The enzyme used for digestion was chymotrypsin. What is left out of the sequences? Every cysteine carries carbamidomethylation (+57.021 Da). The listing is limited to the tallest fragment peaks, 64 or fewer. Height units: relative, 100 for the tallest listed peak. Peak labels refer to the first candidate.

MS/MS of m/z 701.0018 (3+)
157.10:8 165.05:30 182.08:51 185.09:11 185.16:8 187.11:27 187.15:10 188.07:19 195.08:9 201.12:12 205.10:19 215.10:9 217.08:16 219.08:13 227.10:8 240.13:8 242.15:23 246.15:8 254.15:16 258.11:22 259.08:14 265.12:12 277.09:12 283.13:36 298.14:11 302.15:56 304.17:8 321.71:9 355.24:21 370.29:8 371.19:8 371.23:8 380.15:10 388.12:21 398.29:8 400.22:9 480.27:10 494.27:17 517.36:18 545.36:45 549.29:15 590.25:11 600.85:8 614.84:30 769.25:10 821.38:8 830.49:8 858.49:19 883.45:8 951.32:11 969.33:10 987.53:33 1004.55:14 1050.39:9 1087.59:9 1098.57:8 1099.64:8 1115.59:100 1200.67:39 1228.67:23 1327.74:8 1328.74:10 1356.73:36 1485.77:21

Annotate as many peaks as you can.
182.08 y1
283.13 y2
398.29 b3
545.36 b4
321.71 b5^2
858.49 b7
987.53 b8
494.27 b8^2
1115.59 b9
1228.67 b10
614.84 b10^2
1356.73 b11
1485.77 b12
265.12 y2-H2O
380.15 y3-H2O
1098.57 b9-NH3
549.29 b9-H2O^2
370.29 a3
517.36 a4
830.49 a7
1087.59 a9
1200.67 a10
1328.74 a11
157.10 int PS-CO
185.09 int PS
217.08 int SE
219.08 int M[Oxidation]A
242.15 int QI
258.11 int EQ
259.08 int EM[Oxidation]-H2O
277.09 int EM[Oxidation]
371.19 int EQI

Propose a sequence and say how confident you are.
1) RKLFPSEEQIQEM[Oxidation]ADTY - high, 99%

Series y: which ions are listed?
y1 and y2.

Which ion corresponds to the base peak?
m/z 1115.59 = b9; the first 9 residues (RKLFPSEEQ), charge 1+.

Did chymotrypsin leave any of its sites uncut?
n = 1; after L3.

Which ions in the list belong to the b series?
b3, b4, b5, b7, b8, b9, b10, b11 and b12.